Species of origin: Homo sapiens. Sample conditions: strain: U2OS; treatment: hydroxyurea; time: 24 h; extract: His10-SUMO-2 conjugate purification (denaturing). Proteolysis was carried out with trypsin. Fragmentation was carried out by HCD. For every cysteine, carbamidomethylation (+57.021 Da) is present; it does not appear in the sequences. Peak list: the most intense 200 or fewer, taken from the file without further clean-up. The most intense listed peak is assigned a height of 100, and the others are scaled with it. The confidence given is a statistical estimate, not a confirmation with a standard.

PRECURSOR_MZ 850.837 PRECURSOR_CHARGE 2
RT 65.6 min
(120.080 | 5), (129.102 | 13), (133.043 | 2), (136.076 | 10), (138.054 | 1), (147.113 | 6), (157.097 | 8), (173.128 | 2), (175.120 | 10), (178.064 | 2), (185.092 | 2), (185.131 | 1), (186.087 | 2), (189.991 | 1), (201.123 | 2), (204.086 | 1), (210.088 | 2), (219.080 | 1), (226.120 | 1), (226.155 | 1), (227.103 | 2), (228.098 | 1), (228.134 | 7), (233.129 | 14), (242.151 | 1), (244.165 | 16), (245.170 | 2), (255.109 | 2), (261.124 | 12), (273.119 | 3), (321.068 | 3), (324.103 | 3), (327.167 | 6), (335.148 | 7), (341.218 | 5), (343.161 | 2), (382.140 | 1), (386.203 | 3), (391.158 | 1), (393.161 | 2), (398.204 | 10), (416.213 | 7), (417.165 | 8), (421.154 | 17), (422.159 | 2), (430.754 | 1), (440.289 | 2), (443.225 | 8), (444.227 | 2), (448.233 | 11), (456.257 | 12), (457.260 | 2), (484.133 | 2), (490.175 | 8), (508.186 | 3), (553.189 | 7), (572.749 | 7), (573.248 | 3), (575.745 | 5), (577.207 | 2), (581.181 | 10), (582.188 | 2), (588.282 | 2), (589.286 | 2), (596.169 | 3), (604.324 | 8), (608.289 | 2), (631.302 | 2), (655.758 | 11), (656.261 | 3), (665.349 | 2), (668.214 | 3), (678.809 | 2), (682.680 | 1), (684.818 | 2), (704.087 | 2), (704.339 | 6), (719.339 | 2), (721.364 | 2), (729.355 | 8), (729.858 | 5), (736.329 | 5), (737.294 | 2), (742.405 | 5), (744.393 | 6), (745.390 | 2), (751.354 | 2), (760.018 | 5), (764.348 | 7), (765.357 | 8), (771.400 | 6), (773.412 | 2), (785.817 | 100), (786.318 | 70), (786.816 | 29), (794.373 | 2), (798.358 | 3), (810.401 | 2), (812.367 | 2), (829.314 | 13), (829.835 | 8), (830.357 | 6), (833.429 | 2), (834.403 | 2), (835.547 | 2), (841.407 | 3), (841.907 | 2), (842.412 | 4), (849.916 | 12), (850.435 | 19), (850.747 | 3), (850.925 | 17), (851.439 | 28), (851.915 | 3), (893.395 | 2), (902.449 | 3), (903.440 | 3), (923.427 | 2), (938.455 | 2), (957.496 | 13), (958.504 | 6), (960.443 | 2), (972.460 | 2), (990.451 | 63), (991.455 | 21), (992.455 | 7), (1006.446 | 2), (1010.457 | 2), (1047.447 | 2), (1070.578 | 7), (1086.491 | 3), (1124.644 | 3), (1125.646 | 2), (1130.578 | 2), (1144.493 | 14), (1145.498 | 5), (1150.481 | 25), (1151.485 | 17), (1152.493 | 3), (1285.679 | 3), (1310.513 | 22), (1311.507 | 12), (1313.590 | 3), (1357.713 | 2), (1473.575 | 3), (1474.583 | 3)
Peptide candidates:
#1 (+43.01)-SPYCCPECGVLCR (very strong)
Protein: Zinc finger protein 592 (ZNF592, Q92610)
Organism: Homo sapiens
Measured neutral mass: 1699.659 Da
Order not fixed by the main ion series: G9-V10
Marked peaks: y12(2+) (785.817), y12(2+) M+1 (786.318), y8 (990.451), y12(2+) M+2 (786.816), y9 (1150.481), y10 (1310.513), y8 M+1 (991.455), int. PYC (421.154), y9 M+1 (1151.485), int. PY-CO (233.129), int. GV-CO (129.102), y10 M+1 (1311.507), int. PY (261.124), y10(2+) (655.758), y3 (448.233), y1 (175.120), int. PYCC (581.181), imm(Y) (136.076), int. GV (157.097), y5 (604.324), y8 M+2 (992.455), y6 (764.348), y2 (335.148), y9(2+) (575.745), int. CC (321.068), y10(2+) M+1 (656.261), y11 (1473.575), y11 M+1 (1474.583), int. YC (324.103), y9 M+2 (1152.493), imm(C(cam)) (133.043), b2-H2O (210.088), y11(2+) (737.294), y7 (893.395), int. PYCC M+1 (582.188), int. PE (227.103), int. PYC M+1 (422.159), int. YCC (484.133), b3 (391.158), b2 (228.098)